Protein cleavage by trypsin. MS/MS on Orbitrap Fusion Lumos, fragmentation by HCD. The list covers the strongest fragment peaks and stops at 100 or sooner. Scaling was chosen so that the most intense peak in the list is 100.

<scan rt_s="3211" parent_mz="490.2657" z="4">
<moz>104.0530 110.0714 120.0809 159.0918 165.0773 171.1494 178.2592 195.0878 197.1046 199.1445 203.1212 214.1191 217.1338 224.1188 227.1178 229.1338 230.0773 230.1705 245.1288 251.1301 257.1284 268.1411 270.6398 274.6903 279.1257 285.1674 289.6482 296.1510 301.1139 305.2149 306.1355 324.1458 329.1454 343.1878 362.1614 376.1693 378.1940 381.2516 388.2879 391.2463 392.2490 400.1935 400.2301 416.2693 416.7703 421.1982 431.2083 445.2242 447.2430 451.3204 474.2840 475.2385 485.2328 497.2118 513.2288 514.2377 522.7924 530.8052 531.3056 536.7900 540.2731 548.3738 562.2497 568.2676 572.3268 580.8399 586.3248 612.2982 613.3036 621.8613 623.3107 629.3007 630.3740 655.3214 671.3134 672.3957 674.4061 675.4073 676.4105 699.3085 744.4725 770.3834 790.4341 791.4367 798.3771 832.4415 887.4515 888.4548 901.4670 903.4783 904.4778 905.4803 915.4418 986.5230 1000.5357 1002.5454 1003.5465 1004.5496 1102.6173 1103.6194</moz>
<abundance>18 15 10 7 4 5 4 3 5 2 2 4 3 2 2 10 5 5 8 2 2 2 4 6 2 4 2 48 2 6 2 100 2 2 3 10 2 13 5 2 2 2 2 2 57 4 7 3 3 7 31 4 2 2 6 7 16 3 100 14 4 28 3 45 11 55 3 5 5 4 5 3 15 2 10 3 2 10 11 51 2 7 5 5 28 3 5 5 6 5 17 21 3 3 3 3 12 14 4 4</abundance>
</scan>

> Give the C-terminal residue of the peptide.
Lysine, K.

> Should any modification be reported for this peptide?
Affirmative: a TMTpro tag on K14.

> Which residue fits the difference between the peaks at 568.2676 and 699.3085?
Spacing 131.0409 -> methionine (M), residue mass 131.0405.

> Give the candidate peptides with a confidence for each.
HWPFMVVNDAGRPK(+304.21)
Match confidence: confident
Alternatives: none found

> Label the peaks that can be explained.
104.0530 -> M immonium; 110.0714 -> H immonium; 120.0809 -> F immonium; 159.0918 -> W immonium; 171.1494 -> internal VV-CO; 199.1445 -> internal VV; 214.1191 -> internal VN; 217.1338 -> internal PF-CO; 230.0773 -> internal ND; 245.1288 -> internal PF; 274.6903 -> y2 2+; 285.1674 -> internal AGR; 296.1510 -> a2; 301.1139 -> internal NDA; 305.2149 -> whole tag; 306.1355 -> b2-H2O; 324.1458 -> b2; 329.1454 -> internal VND; 376.1693 -> internal PFM; 381.2516 -> y4 2+; 400.1935 -> internal DAGR; 416.7703 -> y5 2+; 421.1982 -> b3; 431.2083 -> internal WPF; 451.3204 -> y1; 474.2840 -> y6 2+; 475.2385 -> internal PFMV; 522.7924 -> y7-NH3 2+; 531.3056 -> y7 2+; 540.2731 -> a4; 548.3738 -> y2; 562.2497 -> internal WPFM; 568.2676 -> b4; 572.3268 -> y8-NH3 2+; 580.8399 -> y8 2+; 621.8613 -> y9-NH3 2+; 630.3740 -> y9 2+; 671.3134 -> a5; 699.3085 -> b5; 744.4725 -> y4-NH3; 770.3834 -> a6; 798.3771 -> b6

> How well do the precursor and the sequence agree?
m/z (calc) = 490.2652; error = +1.0 ppm.